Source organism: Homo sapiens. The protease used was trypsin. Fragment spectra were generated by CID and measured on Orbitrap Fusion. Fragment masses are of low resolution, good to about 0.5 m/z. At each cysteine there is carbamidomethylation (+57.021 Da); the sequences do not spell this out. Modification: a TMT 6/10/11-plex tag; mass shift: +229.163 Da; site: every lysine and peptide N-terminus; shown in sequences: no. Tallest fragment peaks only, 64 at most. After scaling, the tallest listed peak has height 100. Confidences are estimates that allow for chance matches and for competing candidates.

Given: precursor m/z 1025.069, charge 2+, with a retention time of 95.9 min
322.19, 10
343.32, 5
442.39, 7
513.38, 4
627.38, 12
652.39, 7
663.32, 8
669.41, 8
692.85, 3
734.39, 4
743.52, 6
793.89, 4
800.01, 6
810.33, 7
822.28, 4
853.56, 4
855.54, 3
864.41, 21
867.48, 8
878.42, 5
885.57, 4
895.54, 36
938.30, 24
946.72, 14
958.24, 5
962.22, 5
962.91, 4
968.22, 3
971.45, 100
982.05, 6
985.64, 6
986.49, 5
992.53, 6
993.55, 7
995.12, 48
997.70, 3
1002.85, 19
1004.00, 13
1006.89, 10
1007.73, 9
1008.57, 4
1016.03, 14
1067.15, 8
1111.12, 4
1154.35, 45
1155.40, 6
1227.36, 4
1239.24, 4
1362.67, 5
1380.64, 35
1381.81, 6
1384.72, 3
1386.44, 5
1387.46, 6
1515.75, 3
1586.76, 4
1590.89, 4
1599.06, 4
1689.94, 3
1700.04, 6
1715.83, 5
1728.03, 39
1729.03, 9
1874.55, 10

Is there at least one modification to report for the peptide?
No, nothing to report.

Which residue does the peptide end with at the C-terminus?
The residue is arginine (R).

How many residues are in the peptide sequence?
Residue count: 16.

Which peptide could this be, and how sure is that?
LVARPEPATGYTLEFR 0.99

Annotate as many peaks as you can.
{"1154.35": "y10", "1728.03": "b14", "895.54": "b6", "1380.64": "y12", "938.30": "b15^2", "864.41": "b14^2", "1016.03": "prec-18^2", "322.19": "y2", "1729.03": "b14 isotope", "669.41": "b4", "867.48": "a6 or y7-18", "442.39": "b2", "810.33": "y6-18", "652.39": "b4-17", "992.53": "b7", "1381.81": "y12 isotope", "1155.40": "y10 isotope", "1362.67": "y12-18", "878.42": "b6-17", "343.32": "b1", "513.38": "b3", "885.57": "y7", "1599.06": "b13", "1590.89": "y14-17", "1689.94": "y15-17", "1384.72": "b11"}

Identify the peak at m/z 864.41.
m/z 864.41 is labelled b14^2, which refers to the first 14 residues (LVARPEPATGYTLE), charge 2+.